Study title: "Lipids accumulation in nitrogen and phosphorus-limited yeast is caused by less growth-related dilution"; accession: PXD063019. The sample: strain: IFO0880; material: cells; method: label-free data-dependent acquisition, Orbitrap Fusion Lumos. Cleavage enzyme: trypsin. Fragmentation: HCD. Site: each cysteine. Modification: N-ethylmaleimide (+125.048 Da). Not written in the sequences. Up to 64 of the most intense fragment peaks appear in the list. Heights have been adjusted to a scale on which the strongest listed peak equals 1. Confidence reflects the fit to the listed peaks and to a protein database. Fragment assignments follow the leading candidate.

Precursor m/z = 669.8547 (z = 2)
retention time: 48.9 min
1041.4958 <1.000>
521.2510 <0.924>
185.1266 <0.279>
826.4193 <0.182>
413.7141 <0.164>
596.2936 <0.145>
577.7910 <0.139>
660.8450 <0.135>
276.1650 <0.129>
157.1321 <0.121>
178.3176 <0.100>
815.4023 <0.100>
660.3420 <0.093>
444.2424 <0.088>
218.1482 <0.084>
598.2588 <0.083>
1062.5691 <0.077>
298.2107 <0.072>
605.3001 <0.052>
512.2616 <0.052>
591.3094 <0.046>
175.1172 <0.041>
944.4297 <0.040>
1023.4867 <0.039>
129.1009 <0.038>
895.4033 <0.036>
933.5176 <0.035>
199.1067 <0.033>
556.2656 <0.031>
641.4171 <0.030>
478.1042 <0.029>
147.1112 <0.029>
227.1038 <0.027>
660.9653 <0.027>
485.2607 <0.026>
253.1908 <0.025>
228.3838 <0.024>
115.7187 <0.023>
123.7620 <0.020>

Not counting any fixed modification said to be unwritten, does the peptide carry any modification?
No, there is none to report.

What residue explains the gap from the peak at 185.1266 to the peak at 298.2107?
Taking the difference yields 113.0841, in agreement with leucine or isoleucine (L/I), residue mass 113.0841.

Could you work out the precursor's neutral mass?
That works out to 1337.695 Da: (m/z − 1.00728) × 2.

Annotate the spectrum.
147.1112 = y1+, 218.1482 = y2+, 444.2424 = y4+, 591.3094 = y5+, 815.4023 = y7+, 944.4297 = y8+, 1041.4958 = y9+, 521.2510 = y9++, 577.7910 = y10++, 185.1266 = b2+, 298.2107 = b3+, 129.1009 = y1-H2O+, 1023.4867 = y9-H2O+, 157.1321 = a2+, 660.8450 = precursor-H2O++, 598.2588 = int PESHF

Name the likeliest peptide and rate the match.
ALIPESHFPEAK, probability 0.99

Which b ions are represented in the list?
b2 and b3.

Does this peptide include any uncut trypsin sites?
None present.

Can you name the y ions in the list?
y1, y2, y4, y5, y7, y8, y9 and y10.